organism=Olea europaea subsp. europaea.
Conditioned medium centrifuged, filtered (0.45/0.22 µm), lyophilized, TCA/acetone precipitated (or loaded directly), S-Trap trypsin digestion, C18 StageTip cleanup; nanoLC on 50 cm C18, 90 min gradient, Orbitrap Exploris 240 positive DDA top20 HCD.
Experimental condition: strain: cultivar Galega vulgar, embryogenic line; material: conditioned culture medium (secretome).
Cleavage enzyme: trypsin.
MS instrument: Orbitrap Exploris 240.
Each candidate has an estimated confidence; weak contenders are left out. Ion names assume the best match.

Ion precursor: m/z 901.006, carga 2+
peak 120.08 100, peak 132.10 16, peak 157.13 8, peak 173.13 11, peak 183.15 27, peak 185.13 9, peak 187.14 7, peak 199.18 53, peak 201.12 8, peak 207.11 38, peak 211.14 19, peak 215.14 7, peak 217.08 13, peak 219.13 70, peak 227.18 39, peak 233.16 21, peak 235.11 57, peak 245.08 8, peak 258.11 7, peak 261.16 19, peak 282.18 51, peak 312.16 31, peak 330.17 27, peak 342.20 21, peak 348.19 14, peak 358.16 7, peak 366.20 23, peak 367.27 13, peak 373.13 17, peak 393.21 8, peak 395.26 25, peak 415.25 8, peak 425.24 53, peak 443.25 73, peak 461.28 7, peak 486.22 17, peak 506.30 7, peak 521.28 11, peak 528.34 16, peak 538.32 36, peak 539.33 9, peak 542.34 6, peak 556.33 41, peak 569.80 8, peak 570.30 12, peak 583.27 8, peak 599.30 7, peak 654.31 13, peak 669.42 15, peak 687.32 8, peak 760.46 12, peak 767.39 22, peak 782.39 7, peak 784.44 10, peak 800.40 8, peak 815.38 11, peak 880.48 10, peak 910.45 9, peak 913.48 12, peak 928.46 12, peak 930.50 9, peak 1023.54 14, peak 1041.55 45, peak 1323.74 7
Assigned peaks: y1 = 132.10 | y2 = 219.13 | y3 = 366.20 | y7 = 760.46 | b2 = 227.18 | b3 = 342.20 | b4 = 443.25 | b5 = 556.33 | b6 = 669.42 | b7 = 784.44 | b8 = 913.48 | b9 = 1041.55 | y2-H2O = 201.12 | y3-H2O = 348.19 | y4-H2O = 461.28 | b4-H2O = 425.24 | b5-H2O = 538.32 | b9-H2O = 1023.54 | a2 = 199.18 | a4 = 415.25 | a5 = 528.34 | int. LA-CO = 157.13 | int. PL-CO = 183.15 | int. LA = 185.13 | int. TI-CO = 187.14 | int. FS-CO = 207.11 | int. PL = 211.14 | int. TI = 215.14 | int. IF-CO = 233.16 | int. FS = 235.11 | int. DE = 245.08 | int. EQ = 258.11 | int. IF = 261.16 | int. PLA = 282.18 | int. IDT-H2O = 312.16 | int. IDT = 330.17 | int. IDE = 358.16 | int. DEQ = 373.13 | int. PLAI = 395.26 | int. IDEQ = 486.22 | int. PLAIF = 542.34 | Imm-F = 120.08
Proposed peptides:
1. IIDTIIDEQPLAIFSL 99%
PTMs: none | Elemental formula: C84H137N17O26 | Calculated mass: 1799.9921 Da | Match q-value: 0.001 | Taxon: Olea europaea | Measured neutral mass: 1799.997 Da | Order not fixed by the main ion series: P10-I13